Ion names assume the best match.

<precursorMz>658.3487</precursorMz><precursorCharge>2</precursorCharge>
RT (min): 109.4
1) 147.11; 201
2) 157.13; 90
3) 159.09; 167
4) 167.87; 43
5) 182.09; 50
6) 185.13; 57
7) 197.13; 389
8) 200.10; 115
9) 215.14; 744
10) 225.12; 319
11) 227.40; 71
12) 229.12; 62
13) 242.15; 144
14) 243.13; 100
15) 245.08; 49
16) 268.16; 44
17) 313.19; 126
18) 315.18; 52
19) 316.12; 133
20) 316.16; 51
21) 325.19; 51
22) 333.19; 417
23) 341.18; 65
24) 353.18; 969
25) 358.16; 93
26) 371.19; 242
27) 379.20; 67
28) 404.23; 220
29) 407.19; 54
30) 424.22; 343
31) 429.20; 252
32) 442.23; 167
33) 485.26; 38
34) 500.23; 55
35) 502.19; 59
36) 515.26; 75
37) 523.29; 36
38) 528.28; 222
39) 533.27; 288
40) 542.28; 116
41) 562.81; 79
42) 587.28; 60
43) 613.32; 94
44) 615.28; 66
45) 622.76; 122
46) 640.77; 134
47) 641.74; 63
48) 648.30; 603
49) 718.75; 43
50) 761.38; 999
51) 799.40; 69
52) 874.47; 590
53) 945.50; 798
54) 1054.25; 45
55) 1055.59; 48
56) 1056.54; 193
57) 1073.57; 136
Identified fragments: {"147.11": "y1", "333.19": "y2", "404.23": "y3", "533.27": "y4", "648.30": "y5", "761.38": "y6", "874.47": "y7", "945.50": "y8", "1073.57": "y9", "243.13": "b2", "371.19": "b3", "442.23": "b4", "315.18": "y2-18", "316.16": "y2-17", "515.26": "y4-18", "1056.54": "y9-17", "528.28": "y9-18^2+", "225.12": "b2-18", "353.18": "b3-18", "424.22": "b4-18", "215.14": "a2", "157.13": "int. AI-28", "185.13": "int. AI", "200.10": "int. QA", "229.12": "int. ID", "242.15": "int. LQ", "245.08": "int. DE", "313.19": "int. LQA", "316.12": "int. DEA", "358.16": "int. IDE", "429.20": "int. IDEA", "502.19": "int. DEAW", "159.09": "imm W"}
Putative peptide: ELQAIIDEAWK
Conf.: 99%
Mods: none; Formula: C60H94N14O19; Monoisotopic mass: 1314.6820 Da; Precursor error: +0.7 ppm; Intensity explained: 83%; Bonds covered: 9 of 10; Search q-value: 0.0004; From protein: L-lactate dehydrogenase (ldh, Q04K99); Protein positions: 308-318; Residues whose order the peaks leave open: E1-L2

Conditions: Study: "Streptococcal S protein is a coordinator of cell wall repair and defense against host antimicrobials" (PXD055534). In terms of species, the sample is from Streptococcus pneumoniae D39. The enzyme used for digestion was trypsin. Spectrometer: Orbitrap Exploris 480.